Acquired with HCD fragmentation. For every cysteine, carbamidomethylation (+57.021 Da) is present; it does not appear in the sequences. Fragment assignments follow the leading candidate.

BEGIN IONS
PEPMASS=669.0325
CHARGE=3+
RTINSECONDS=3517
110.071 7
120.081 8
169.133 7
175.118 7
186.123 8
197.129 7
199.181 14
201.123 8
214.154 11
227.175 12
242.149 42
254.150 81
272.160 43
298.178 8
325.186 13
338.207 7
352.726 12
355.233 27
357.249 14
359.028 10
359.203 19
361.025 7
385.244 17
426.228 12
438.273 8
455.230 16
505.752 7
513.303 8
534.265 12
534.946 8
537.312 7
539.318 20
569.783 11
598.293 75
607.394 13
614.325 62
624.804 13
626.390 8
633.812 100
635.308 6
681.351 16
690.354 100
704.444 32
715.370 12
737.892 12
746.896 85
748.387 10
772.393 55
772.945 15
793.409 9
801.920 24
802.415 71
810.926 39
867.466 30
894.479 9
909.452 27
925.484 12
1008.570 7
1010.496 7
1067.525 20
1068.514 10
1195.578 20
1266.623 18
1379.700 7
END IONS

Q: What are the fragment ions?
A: {"y(1)": 175.118, "y(3)": 359.203, "y(6)": 614.325, "y(7)": 715.370, "y(8)": 772.393, "y(9)": 909.452, "y(9)^2": 455.230, "y(10)": 1010.496, "y(10)^2": 505.752, "y(11)": 1067.525, "y(11)^2": 534.265, "y(12)^2": 569.783, "y(13)": 1195.578, "y(13)^2": 598.293, "y(14)": 1266.623, "y(14)^2": 633.812, "y(15)": 1379.700, "y(15)^2": 690.354, "y(16)^2": 746.896, "y(17)^2": 810.926, "y(18)^2": 867.466, "b(3)": 272.160, "b(4)": 385.244, "b(5)": 513.303, "b(6)": 626.390, "y(14)-H2O^2": 624.804, "y(15)-H2O^2": 681.351, "y(16)-H2O^2": 737.892, "y(17)-H2O^2": 801.920, "y(17)-NH3^2": 802.415, "b(3)-H2O": 254.150, "a(4)": 357.249, "LL-CO internal": 199.181, "SL internal": 201.123, "LQ-CO internal": 214.154, "LL internal": 227.175, "LQ internal": 242.149, "LLQ internal": 355.233, "immonium H": 110.071}

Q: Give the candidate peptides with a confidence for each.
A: ASLLQLLAGAGTHGTPSAPSR (99%)

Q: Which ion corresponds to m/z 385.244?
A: m/z 385.244, ion b(4), the first 4 residues (ASLL), charge 1+.

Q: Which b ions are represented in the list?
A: b3, b4, b5 and b6.